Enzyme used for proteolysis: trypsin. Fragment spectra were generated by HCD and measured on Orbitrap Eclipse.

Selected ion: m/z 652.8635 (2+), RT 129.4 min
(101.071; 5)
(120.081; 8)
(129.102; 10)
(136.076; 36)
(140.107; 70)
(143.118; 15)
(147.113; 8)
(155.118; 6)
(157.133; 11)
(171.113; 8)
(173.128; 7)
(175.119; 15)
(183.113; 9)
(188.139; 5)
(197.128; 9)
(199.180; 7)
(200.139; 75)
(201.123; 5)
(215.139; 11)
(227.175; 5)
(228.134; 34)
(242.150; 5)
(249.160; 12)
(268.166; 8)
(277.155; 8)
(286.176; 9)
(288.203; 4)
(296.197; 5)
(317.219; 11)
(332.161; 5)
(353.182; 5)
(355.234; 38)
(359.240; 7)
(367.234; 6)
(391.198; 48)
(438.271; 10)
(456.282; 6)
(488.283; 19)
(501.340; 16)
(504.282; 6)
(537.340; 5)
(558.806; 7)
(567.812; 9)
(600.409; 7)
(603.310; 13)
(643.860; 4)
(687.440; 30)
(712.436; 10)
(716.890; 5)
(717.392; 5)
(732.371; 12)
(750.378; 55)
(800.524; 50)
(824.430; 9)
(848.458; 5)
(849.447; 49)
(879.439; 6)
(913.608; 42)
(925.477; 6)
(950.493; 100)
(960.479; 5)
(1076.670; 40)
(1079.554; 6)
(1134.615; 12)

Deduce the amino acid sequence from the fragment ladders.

With a charge of 2+, the precursor at m/z 652.8635 amounts to 1303.712 Da as a neutral molecule.

y ladder, starting at 19.018 for water plus a proton, read from the C-terminus:
y1 175.119: +156.101 = R
y2 288.203: +113.084 = L/I
y3 359.240: +71.037 = A
y4 488.283: +129.043 = E
y5 603.310: +115.027 = D
y6 750.378: +147.068 = F
y7 849.447: +99.069 = V
y8 950.493: +101.046 = T
y? 1134.615: +184.122 = tentatively A + L/I, order unknown
From: last y ion; to: whole peptide (MH+); difference: 170.10 = tentatively A + V, or G + L/I, order unknown

b series, N-terminal end first, starting from the mass of a proton (1.007):
b2 171.113: +170.106 = tentatively A + V, or G + L/I, order unknown
b? 355.234: +184.121 = tentatively A + L/I, order unknown
b? 456.282: +101.048 = T

Partial sequence: <gap 170.106><gap 184.121>TVFDEALR. Read L as L or I.

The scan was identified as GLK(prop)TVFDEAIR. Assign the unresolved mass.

170.106 Da is GL, whose residues add up to 170.106.
184.121 Da is K(prop), whose residues add up to 184.121.
Whole peptide: calculated 1303.714 Da, measured 1303.712.

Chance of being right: 0.90
Fragment assignments: y1 175.12, y2 288.20, y3 359.24, y4 488.28, y5 603.31, y6 750.38, y7 849.45, y8 950.49, y9 1134.62, y9++ 567.81, b2 171.11, b3 355.23, b4 456.28, y6-H2O 732.37, y9-H2O++ 558.81, b4-H2O 438.27, b5-H2O 537.34, a2 143.12, precursor-H2O++ 643.86, Imm-F 120.08